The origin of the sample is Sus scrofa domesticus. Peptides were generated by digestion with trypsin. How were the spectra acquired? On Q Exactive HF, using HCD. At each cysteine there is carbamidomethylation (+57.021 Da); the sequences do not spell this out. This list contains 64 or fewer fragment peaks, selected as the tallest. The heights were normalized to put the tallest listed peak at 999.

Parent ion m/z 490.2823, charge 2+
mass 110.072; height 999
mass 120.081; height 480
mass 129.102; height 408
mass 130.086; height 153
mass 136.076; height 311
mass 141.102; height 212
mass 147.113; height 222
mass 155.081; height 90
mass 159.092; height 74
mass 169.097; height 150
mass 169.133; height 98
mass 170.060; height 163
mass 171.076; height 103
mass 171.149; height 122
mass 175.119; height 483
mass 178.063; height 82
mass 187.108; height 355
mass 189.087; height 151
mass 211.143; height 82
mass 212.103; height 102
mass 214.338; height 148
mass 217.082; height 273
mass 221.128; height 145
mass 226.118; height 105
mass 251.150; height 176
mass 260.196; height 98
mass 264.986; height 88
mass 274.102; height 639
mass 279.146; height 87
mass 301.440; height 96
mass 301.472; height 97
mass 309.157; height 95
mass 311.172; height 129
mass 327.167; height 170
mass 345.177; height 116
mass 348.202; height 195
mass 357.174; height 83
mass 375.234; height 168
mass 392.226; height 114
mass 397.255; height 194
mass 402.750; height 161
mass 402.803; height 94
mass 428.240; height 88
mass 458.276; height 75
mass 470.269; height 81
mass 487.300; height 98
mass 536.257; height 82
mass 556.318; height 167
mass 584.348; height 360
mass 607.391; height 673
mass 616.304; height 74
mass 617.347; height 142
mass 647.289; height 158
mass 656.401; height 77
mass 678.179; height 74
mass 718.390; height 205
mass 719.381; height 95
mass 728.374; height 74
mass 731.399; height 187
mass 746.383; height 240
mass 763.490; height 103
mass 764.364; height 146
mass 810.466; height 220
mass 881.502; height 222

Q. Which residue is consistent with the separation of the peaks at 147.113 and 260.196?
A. The separation is 113.083, consistent with leucine or isoleucine (L/I) at residue mass 113.084.

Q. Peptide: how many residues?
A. Residues: 9.

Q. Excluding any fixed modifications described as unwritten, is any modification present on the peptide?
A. No modifications to list.

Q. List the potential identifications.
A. TDGVPIHLK 99%

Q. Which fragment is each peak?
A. [(110.072, "imm. H"), (129.102, "y1-H2O"), (130.086, "y1-NH3"), (147.113, "y1"), (189.087, "a2"), (217.082, "b2"), (260.196, "y2"), (274.102, "b3"), (348.202, "PIH internal"), (397.255, "y3"), (607.391, "y5")]

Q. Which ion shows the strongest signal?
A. At m/z 110.072: imm. H, corresponding to the immonium ion of histidine.

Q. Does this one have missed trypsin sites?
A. It has none.